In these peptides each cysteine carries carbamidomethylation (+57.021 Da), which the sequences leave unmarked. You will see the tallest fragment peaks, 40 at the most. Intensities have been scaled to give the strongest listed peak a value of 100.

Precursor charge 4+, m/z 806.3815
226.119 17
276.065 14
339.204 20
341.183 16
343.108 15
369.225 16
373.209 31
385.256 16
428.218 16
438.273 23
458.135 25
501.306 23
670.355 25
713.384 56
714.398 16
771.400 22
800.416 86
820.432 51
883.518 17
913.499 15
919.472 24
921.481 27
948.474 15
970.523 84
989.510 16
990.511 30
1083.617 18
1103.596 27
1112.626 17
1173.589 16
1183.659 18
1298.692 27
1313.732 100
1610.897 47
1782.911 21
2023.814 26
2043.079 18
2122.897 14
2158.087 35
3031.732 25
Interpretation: QACDFTDNLDFLAGHGYDVIGISPDKPEK [highly likely, 90%]
Mods: only the fixed ones
Elemental formula: C142H212N36O48S
Theoretical neutral mass: 3221.4975 Da
Precursor mass error: -0.2 ppm
Matched intensity: 45%
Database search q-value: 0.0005
Organism: Streptomyces rimosus
Neutral mass: 3221.497 Da
Stretches of unproven order: Q1-L9, F11-L12, A13-V19, P24-D25, P27-K29
Interpreted peaks:
| m/z | ion |
|---|---|
| 800.416 | y7 |
| 970.523 | y9 |
| 713.384 | y6 |
| 2158.087 | y20 |
| 373.209 | y3 |
| 2023.814 | b18-17 |
| 458.135 | b4-17 |
| 501.306 | y4 |
| 1782.911 | y17 |
| 2043.079 | y19 |
| 1083.617 | y10 |
| 341.183 | int(PDK) |
| 428.218 | int(SPDK) |
| 913.499 | y8 |
| 343.108 | b3-17 |
| 276.065 | int(CD) |
| 2122.897 | b19-17 |

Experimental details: Sample origin: Streptomyces rimosus subsp. rimosus. Experimental condition: material: cells. Enzyme used for proteolysis: trypsin. For these measurements the instrument was Q Exactive HF. Peaks come from MaxQuant's processed lists, in which most multiply charged fragments are given as 1+.